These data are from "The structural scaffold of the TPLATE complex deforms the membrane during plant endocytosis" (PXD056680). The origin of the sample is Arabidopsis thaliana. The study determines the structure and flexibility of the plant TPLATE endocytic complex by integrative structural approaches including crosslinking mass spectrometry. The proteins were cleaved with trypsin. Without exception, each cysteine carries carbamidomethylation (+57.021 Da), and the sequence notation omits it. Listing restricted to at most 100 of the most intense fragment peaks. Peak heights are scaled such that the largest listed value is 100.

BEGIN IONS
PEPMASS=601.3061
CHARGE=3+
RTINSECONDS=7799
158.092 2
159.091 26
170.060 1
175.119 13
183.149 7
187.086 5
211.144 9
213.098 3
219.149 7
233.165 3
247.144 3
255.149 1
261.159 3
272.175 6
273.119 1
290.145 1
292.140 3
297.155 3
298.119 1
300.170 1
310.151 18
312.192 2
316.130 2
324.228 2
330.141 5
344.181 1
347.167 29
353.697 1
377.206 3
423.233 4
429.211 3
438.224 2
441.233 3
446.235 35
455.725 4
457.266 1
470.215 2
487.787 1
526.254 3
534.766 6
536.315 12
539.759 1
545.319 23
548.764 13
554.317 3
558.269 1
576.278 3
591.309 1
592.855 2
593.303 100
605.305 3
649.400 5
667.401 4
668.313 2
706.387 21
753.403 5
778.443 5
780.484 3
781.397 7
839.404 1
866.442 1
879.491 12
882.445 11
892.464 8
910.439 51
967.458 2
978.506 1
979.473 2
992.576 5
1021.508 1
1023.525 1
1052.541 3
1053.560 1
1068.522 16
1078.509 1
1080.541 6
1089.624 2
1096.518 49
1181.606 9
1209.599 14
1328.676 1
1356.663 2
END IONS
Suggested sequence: FGLFQLDTNFIAMER
Conf.: 30%
Neutral mass: 1800.896 Da
Assignments:
158.092  y1-NH3
175.119  y1
187.086  b2-H2O
300.170  b3-H2O
539.759  y9-H2O++
548.764  y9++
576.278  b5-NH3
593.303  b5
605.305  y10++
706.387  b6
1078.509  y9-H2O
1096.518  y9
1209.599  y10